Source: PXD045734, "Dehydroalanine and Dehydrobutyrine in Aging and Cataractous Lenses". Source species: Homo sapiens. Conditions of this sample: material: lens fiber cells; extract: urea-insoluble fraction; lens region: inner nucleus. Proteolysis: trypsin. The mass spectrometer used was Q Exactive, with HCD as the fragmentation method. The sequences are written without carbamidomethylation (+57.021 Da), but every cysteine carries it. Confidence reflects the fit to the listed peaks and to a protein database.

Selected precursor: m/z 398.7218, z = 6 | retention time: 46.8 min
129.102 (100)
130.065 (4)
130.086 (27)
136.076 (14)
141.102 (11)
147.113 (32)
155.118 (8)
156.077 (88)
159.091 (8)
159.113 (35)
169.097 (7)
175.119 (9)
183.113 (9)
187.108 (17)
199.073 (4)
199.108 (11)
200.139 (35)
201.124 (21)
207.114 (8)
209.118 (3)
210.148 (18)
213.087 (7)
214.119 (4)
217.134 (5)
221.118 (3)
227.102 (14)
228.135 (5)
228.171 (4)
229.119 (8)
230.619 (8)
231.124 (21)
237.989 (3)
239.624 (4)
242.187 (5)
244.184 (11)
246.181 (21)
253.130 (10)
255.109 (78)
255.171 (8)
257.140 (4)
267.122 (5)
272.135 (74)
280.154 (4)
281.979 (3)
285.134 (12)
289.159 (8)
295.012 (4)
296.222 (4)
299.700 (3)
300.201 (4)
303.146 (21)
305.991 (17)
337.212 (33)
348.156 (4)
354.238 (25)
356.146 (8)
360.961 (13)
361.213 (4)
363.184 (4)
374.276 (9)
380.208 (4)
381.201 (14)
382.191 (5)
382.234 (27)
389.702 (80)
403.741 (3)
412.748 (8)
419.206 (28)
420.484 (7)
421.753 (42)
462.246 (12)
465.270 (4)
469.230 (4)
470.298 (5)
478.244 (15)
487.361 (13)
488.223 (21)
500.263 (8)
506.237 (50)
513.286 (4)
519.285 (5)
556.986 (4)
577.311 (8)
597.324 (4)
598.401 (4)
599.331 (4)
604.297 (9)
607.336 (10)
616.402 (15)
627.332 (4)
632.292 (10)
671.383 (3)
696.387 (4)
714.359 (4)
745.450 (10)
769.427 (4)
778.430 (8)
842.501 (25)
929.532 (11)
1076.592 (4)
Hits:
* DRFSVNLDVKHFSPEELKVK [0.99]
Modifications: none
Chemical formula: C108H171N29O32
Theoretical neutral mass: 2386.2645 Da
Mass error: +9.5 ppm
Matched intensity: 46%
Measured neutral mass: 2386.287 Da
Residues whose order the peaks leave open: D1-R2, V5-N6, D8-V9
Peak labels: 129.102 is y1-H2O, 255.109 is b2-NH3, 272.135 is b2, 506.237 is b4, 421.753 is y7²⁺, 147.113 is y1, 419.206 is b3, 130.086 is y1-NH3, 842.501 is y7, 246.181 is y2, 488.223 is b4-H2O, 616.402 is y5, 478.244 is a4, 487.361 is y4, 244.184 is y4²⁺, 929.532 is y8, 607.336 is y10²⁺, 745.450 is y6, 374.276 is y3, 778.430 is y13²⁺, 356.146 is int PEE, 500.263 is int KHFS, 412.748 is y7-H2O²⁺, 519.285 is y13³⁺, 470.298 is int ELKV, 556.986 is y14³⁺, 469.230 is int PEEL, 228.171 is y2-H2O, 465.270 is y8²⁺, 597.324 is int PEELK, 1076.592 is y9, 598.401 is y5-H2O, 769.427 is y13-H2O²⁺, 671.383 is y11²⁺, 299.700 is y5-H2O²⁺